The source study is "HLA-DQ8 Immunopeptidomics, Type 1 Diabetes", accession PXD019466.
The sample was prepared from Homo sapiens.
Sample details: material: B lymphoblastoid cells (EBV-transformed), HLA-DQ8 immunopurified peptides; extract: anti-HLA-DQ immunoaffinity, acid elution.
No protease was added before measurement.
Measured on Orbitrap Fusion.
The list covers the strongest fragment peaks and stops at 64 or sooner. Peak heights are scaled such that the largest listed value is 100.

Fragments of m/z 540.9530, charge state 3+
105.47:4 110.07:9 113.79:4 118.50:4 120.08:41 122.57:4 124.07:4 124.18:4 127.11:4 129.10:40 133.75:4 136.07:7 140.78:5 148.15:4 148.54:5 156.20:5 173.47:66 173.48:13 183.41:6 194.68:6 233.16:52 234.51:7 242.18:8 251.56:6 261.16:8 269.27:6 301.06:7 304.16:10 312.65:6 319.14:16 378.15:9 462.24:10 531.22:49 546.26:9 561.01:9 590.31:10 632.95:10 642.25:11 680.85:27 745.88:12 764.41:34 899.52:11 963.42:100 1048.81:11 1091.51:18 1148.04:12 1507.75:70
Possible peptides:
#1 IFGVIKGFVEPDHY, probability 0.90
Elemental formula: C79H113N17O20 | Theoretical neutral mass: 1619.8348 Da | Precursor error: +1.5 ppm | Explained intensity: 56% | Taxon: Homo sapiens | Stretches of unproven order: G3-I5, G7-E10, P11-D12, H13-Y14
Fragment assignments:
y8 963.42
y13 1507.75
a2 233.16
y4 531.22
imm F 120.08
y12++ 680.85
y9 1091.51
y2 319.14
y5-H2O 642.25
internal-FGV 304.16
y9++ 546.26
imm H 110.07
internal-IK 242.18
b2 261.16
imm Y 136.07